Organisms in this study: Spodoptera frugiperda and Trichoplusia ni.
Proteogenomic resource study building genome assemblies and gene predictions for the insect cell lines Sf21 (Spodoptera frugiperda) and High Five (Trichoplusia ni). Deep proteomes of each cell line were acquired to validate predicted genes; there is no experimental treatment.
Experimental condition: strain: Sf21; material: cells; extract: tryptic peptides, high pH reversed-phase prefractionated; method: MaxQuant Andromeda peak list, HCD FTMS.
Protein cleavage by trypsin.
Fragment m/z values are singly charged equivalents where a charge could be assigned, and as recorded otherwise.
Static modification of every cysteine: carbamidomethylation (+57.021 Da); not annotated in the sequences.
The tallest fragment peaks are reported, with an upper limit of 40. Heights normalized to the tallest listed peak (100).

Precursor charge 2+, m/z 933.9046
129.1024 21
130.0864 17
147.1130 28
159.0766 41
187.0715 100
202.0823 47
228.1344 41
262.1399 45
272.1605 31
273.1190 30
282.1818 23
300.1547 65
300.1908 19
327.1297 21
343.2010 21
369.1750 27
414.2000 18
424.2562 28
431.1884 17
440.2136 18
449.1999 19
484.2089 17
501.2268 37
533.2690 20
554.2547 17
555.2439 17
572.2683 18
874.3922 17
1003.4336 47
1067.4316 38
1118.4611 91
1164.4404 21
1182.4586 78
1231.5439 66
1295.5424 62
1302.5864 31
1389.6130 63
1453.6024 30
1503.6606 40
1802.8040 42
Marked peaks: y1-H2O = 129.1024, y1-NH3 = 130.0864, y1 = 147.1130, a2 = 159.0766, b2 = 187.0715, NS internal = 202.0823, LN internal = 228.1344, y2 = 262.1399, a3 = 272.1605, NSA internal = 273.1190, b3 = 300.1547, b4 = 414.2000, b5-NH3 = 484.2089, b5 = 501.2268, y4 = 533.2690, b6-H2O = 554.2547, b6-NH3 = 555.2439, b6 = 572.2683, y7-CH4SO = 874.3922, y8-CH4SO = 1003.4336, y8 = 1067.4316, y9-CH4SO = 1118.4611, y9-H2O = 1164.4404, y9 = 1182.4586, y10-CH4SO = 1231.5439, y10 = 1295.5424, y11-CH4SO = 1302.5864, y12-CH4SO = 1389.6130, y12 = 1453.6024, y13-CH4SO = 1503.6606
Proposed peptide: DALNSAIDEEM[+15.9949]ERDDK
P(correct): 0.99
Chemical formula: C73H119N21O34S
Neutral mass: 1865.795 Da
Order not shown by the fragments: D1-A2, E9-E12, R13-D14